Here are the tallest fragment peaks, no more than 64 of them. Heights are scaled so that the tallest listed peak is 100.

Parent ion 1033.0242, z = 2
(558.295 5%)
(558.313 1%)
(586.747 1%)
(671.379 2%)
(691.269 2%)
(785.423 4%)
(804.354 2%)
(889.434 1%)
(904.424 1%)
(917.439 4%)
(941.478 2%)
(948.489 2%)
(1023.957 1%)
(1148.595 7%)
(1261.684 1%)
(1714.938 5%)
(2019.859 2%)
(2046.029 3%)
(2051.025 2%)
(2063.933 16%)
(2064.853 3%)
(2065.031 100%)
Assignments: b8 (804.354); b9 (917.439); y9 (1148.595); y10 (1261.684)
Rank 1: M(+15.99)SAAASP(+15.99)RISRLEPYLDR - speculative
Measured neutral mass: 2064.034 Da

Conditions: Proteins were cut into peptides with trypsin. Fragment spectra were generated by CID and measured on timsTOF Pro.